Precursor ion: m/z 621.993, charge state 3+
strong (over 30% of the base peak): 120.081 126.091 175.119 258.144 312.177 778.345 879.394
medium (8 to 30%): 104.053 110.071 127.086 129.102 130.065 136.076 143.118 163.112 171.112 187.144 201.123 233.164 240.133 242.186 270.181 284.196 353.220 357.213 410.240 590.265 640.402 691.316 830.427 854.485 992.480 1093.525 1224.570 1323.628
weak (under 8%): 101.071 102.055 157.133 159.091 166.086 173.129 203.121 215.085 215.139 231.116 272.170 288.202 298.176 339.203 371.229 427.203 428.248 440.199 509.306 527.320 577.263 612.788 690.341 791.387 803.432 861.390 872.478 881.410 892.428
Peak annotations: {"y1 +R": 175.119, "y2 +H": 312.177, "y3 +D": 427.203, "y4 +Y": 590.265, "y5 +T": 691.316, "y6 +S": 778.345, "y7 +T": 879.394, "y7^2": 440.199, "y8 +L": 992.480, "y9 +T": 1093.525, "y10 +M": 1224.570, "y10^2": 612.788, "y11 +V": 1323.628, "b2 +LG": 171.112, "b3 +I": 284.196, "b4 +S": 371.229, "b6 +K[+42.0106]V": 640.402, "b8 +MT": 872.478, "y7-H2O": 861.390, "b4-H2O": 353.220, "b8-H2O": 854.485, "a2": 143.118, "internal IS-CO": 173.129, "internal TL-CO": 187.144, "internal IS": 201.123, "internal VM-CO": 203.121, "internal TL": 215.139, "internal VM": 231.116, "internal SK[+42.0106]-H2O": 240.133, "internal K[+42.0106]V-CO": 242.186, "internal SK[+42.0106]": 258.144, "internal K[+42.0106]V": 270.181, "internal SK[+42.0106]V-H2O": 339.203, "internal SK[+42.0106]V": 357.213, "internal GISK[+42.0106]": 428.248, "imm(M)": 104.053, "imm(H)": 110.071, "imm(K(ac)-NH3)": 126.091, "imm(Y)": 136.076}
Likeliest peptide: LGISK[+42.0106]VMTLTSTYDHR
Confidence in the match: near certain
Alternatives: none
Mods: acetylation on K5
Intensity explained: 77%
Bonds covered: 14 of 15
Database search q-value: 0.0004
Protein: Multifunctional 2-oxoglutarate metabolism enzyme (SCO5281, Q9FBR4)

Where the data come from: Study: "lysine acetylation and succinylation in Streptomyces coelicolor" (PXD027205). This sample is of Streptomyces coelicolor origin. Sample conditions: strain: M145; material: mycelium cells; medium: TSB with 50 mM glucose; time: log phase, 2 days. Cleaved with trypsin. Instrument used: Q Exactive HF-X. Fragmentation used: HCD.